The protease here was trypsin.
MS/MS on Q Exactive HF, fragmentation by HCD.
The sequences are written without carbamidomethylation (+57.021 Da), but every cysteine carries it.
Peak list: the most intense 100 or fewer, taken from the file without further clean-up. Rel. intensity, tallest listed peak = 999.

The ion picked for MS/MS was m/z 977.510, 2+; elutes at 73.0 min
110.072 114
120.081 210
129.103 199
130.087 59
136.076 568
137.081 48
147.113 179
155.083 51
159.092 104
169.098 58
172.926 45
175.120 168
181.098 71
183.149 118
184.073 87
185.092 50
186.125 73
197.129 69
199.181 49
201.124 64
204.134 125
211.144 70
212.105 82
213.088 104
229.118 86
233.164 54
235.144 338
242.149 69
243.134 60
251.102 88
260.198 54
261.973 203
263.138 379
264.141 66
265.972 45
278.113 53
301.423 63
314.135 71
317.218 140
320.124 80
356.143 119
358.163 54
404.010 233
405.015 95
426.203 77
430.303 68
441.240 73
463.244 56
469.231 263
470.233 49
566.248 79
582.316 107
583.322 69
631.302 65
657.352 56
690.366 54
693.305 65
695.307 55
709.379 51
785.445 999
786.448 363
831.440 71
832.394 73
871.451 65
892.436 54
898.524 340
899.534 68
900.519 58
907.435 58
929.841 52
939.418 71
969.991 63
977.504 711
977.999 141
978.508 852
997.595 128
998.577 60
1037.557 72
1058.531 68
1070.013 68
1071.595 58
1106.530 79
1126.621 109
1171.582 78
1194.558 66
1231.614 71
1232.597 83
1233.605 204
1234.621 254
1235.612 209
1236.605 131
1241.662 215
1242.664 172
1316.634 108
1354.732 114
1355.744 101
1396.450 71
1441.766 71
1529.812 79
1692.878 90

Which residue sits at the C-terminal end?
Lysine, written K.

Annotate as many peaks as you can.
129.10,y1-H2O+
130.09,y1-NH3+
136.08,immonium Y
137.08,immonium Y isotope
147.11,y1+
186.13,y2-H2O+
204.13,y2+
235.14,a2+
263.14,b2+
264.14,b2+ isotope
317.22,y3+
356.14,internal PEE
358.16,internal LDE
426.20,b3+
430.30,y4+
469.23,internal IPEE
470.23,internal IPEE isotope
582.32,internal PEEIL
583.32,internal PEEIL isotope
785.45,y7+
786.45,y7+ isotope
898.52,y8+
899.53,y8+ isotope
939.42,b8-H2O+
977.50,parent++
978.00,parent++ isotope
997.60,y9+
1126.62,y10+
1241.66,y11+
1242.66,y11+ isotope
1354.73,y12+
1355.74,y12+ isotope
1441.77,y13+

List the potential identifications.
1. YVYSSLDEVIPEEILGK - firm, 99%